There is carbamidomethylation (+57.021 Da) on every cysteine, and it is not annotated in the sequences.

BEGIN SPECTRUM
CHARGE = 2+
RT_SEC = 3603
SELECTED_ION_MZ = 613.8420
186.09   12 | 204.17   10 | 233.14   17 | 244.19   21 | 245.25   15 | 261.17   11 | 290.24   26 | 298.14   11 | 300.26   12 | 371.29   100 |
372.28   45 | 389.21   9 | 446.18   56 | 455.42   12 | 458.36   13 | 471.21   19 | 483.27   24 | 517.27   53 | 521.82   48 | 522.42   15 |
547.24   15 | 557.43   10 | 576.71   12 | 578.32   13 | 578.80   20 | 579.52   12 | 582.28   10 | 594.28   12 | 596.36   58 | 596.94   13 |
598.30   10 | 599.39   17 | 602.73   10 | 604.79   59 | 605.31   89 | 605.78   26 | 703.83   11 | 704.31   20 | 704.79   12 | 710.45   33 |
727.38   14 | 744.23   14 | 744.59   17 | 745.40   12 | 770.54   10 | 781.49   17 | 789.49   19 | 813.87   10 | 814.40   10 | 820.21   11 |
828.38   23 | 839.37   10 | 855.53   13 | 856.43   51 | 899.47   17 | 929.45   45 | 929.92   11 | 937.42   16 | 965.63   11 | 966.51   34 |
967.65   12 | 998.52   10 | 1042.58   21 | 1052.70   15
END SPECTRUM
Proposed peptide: LALGQQVAGVDR
Probability: 99%
Modified residues: none
Chemical formula: C52H91N17O17
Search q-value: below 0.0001
Protein match: Glucosidase 2 subunit beta (AB1Y20_011864, A0AB34IKM1)
Position in protein: 207-218
Neutral mass: 1225.669 Da
Order not shown by the fragments: G4-Q5, Q6-V7
Peak annotations: 290.24 (y2); 298.14 (b3); 389.21 (y3); 446.18 (y4); 483.27 (b5); 517.27 (y5); 521.82 (y10++); 557.43 (y11++); 598.30 (y6-H2O); 605.31 (prec-H2O++); 710.45 (b7); 727.38 (y7-NH3); 781.49 (b8); 929.45 (y9); 1042.58 (y10); 1052.70 (b11)

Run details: The sample is from Prymnesium parvum. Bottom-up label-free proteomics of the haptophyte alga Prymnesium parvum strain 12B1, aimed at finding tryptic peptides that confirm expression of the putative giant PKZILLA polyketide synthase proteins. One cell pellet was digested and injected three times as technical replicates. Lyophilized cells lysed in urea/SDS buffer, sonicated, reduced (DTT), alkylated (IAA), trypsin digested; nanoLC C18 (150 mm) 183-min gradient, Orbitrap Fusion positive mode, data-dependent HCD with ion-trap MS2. Experimental condition: strain: 12B1; material: lyophilized cell pellet; extract: tryptic peptides (urea/SDS lysate). Cleavage enzyme: trypsin. Fragmentation: CID; instrument: Orbitrap Fusion. Expect fragment mass errors of up to 0.5 m/z.